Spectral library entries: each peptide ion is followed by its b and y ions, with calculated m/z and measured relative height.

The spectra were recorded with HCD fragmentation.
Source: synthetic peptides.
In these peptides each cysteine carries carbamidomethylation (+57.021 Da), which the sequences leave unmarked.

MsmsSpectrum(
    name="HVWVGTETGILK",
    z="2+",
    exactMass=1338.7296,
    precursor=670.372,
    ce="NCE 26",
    mz_array=[147.1128, 237.1346, 260.1969, 405.2007, 423.2139, 430.3024, 522.2823, 531.3501, 540.7773, 579.3038, 761.4404, 809.3940, 818.4618, 917.5302, 967.4632, 1080.5472, 1103.6095, 1193.6313, 1202.6780],
    intensity_array=[4, 64, 6, 6, 12, 1, 9, 4, 1, 2, 2, 2, 20, 19, 5, 8, 100, 4, 13],
    label=["y1", "b2", "y2", "b7(2+)", "b3", "y4", "b4", "y5", "b10(2+)", "b5", "y7", "b7", "y8", "y9", "b9", "b10", "y10", "b11", "y11"]
)

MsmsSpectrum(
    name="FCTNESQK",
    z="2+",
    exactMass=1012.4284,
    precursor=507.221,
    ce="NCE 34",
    mz_array=[147.1128, 275.1714, 308.1064, 362.2034, 433.6873, 491.2460, 605.2889, 706.3366, 866.3672],
    intensity_array=[27, 8, 23, 28, 9, 15, 25, 100, 46],
    label=["y1", "y2", "b2", "y3", "y7(2+)", "y4", "y5", "y6", "y7"]
)

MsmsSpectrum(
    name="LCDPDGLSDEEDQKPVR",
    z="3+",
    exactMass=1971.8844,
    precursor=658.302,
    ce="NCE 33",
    mz_array=[175.1190, 274.1220, 314.2005, 371.2401, 371.7140, 389.1489, 436.2352, 499.3351, 500.7565, 558.2700, 601.7860, 627.3937, 686.8388, 742.4206, 744.3522, 771.3342, 792.8787, 850.3921, 871.4632, 930.4074, 1000.5058, 1115.5327, 1202.5648, 1315.6488, 1372.6703, 1487.6973, 1584.7500],
    intensity_array=[11, 28, 1, 39, 1, 21, 2, 9, 4, 3, 17, 20, 29, 10, 13, 2, 100, 25, 11, 8, 12, 12, 35, 4, 6, 4, 1],
    label=["y1", "b2", "y5(2+)", "y3", "y6(2+)", "b3", "y7(2+)", "y4", "y8(2+)", "y9(2+)", "y10(2+)", "y5", "y12(2+)", "y6", "y13(2+)", "b7", "y14(2+)", "y15(2+)", "y7", "y16(2+)", "y8", "y9", "y10", "y11", "y12", "y13", "y14"]
)

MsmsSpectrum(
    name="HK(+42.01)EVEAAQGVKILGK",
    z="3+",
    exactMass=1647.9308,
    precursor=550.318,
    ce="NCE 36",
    mz_array=[147.1128, 204.1343, 219.1108, 268.6450, 279.7023, 308.1717, 317.2183, 329.2365, 333.1663, 357.7473, 368.6848, 404.2034, 421.7766, 430.3024, 437.2143, 457.2951, 492.8137, 496.7434, 536.2827, 557.3350, 558.3973, 606.8691, 657.4658, 665.3253, 666.8671, 671.3904, 714.4872, 723.4092, 736.3624, 756.4432, 807.3995, 842.5458, 913.5829, 935.4581, 984.6201, 992.4796, 1091.5480, 1113.6626, 1212.7311],
    intensity_array=[20, 41, 3, 5, 2, 63, 32, 2, 16, 10, 16, 6, 5, 27, 32, 7, 4, 11, 66, 3, 32, 2, 10, 100, 13, 3, 62, 2, 100, 2, 42, 12, 13, 7, 8, 15, 16, 4, 2],
    label=["y1", "y2", "b3(2+)", "b4(2+)", "y5(2+)", "b2", "y3", "y6(2+)", "b5(2+)", "y7(2+)", "b6(2+)", "b7(2+)", "y8(2+)", "y4", "b3", "y9(2+)", "y10(2+)", "b9(2+)", "b4", "y11(2+)", "y5", "y12(2+)", "y6", "b5", "b12(2+)", "y13(2+)", "y7", "b13(2+)", "b6", "y14(2+)", "b7", "y8", "y9", "b8", "y10", "b9", "b10", "y11", "y12"]
)

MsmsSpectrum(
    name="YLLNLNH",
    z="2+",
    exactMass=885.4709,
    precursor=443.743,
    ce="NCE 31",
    mz_array=[156.0768, 270.1197, 277.1547, 383.2037, 497.2467, 610.3307, 723.4148],
    intensity_array=[74, 75, 46, 30, 45, 100, 13],
    label=["y1", "y2", "b2", "y3", "y4", "y5", "y6"]
)

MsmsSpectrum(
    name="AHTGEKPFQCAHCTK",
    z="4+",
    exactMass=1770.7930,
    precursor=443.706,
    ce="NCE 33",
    mz_array=[147.1128, 209.1033, 248.1605, 273.1287, 310.1510, 367.1725, 383.5040, 408.1911, 426.2024, 434.7192, 452.6918, 488.2237, 496.2150, 521.9062, 526.2260, 545.2501, 574.7524, 616.2872, 624.3100, 638.7999, 731.8319, 776.3178, 904.3764, 1051.4448, 1148.4976],
    intensity_array=[20, 100, 9, 4, 12, 4, 39, 32, 18, 6, 6, 8, 9, 18, 40, 28, 69, 20, 6, 12, 6, 36, 14, 16, 11],
    label=["y1", "b2", "y2", "y4(2+)", "b3", "b4", "y9(3+)", "y3", "y10(3+)", "b8(2+)", "y7(2+)", "y12(3+)", "b5", "y13(3+)", "y8(2+)", "y4", "y9(2+)", "y5", "b6", "y10(2+)", "y12(2+)", "y6", "y7", "y8", "y9"]
)

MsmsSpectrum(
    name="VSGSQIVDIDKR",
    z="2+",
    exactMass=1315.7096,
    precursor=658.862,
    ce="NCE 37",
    mz_array=[175.1190, 187.1077, 244.1292, 303.2139, 331.1612, 373.2138, 418.2408, 429.7558, 459.2198, 493.7851, 531.3250, 565.8118, 572.3038, 609.3279, 646.3519, 745.4203, 858.5043, 986.5629, 1073.5950, 1130.6165, 1217.6484],
    intensity_array=[64, 20, 8, 100, 8, 5, 12, 5, 10, 3, 47, 5, 5, 8, 58, 98, 64, 15, 10, 18, 16],
    label=["y1", "b2", "b3", "y2", "b4", "y6(2+)", "y3", "y7(2+)", "b5", "y8(2+)", "y4", "y10(2+)", "b6", "y11(2+)", "y5", "y6", "y7", "y8", "y9", "y10", "y11"]
)

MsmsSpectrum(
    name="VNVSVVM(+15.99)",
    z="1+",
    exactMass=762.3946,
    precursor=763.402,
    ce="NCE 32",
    mz_array=[166.0532, 214.1186, 265.1216, 313.1870, 364.1901, 400.2191, 451.2221, 499.2875, 598.3559],
    intensity_array=[56, 100, 88, 36, 12, 30, 13, 23, 8],
    label=["y1", "b2", "y2", "b3", "y3", "b4", "y4", "b5", "b6"]
)

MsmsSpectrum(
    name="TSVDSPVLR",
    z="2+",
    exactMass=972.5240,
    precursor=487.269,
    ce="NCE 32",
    mz_array=[175.1190, 189.0870, 242.6657, 286.1818, 288.2030, 387.2714, 403.1823, 484.3242, 571.3562, 686.3832, 785.4516, 872.4836],
    intensity_array=[10, 39, 3, 3, 3, 2, 3, 31, 73, 100, 52, 12],
    label=["y1", "b2", "y4(2+)", "y5(2+)", "y2", "y3", "b4", "y4", "y5", "y6", "y7", "y8"]
)